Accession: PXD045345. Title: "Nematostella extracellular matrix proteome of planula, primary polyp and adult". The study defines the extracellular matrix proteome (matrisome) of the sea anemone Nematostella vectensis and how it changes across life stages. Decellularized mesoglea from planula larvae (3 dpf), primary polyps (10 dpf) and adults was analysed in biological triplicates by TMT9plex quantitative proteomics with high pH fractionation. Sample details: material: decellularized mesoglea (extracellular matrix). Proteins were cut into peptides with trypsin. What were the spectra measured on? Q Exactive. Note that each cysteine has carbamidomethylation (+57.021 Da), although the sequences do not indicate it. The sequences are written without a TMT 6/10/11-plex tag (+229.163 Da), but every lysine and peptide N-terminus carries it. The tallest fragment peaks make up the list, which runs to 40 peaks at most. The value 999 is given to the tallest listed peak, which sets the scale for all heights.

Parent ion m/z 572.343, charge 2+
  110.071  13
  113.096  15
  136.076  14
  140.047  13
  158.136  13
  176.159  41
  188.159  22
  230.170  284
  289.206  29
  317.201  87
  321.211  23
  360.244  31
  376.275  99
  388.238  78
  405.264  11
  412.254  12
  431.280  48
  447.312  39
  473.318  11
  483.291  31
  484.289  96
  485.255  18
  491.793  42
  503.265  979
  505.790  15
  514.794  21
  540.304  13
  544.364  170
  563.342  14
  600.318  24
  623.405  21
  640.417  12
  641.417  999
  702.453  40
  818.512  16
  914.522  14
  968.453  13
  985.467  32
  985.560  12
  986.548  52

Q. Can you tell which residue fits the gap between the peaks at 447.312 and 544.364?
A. A difference of 97.052 is observed; it matches proline (P), residue mass 97.053.

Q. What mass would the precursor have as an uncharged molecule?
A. 1142.671 Da, i.e. (m/z − 1.00728) × 2.

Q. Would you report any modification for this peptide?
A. No modification to report.

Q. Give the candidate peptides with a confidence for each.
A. SADPPAK
P(correct): 0.99
Not ruled out: none

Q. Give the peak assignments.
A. whole tag 230.170; a1 289.206; b1 317.201; y4^2 321.211; a2 360.244; y1 376.275; b2 388.238; y2 447.312; b3-H2O 485.255; b3 503.265; y3 544.364; b4 600.318; y4-H2O 623.405; y4 641.417

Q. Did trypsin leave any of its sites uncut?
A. No.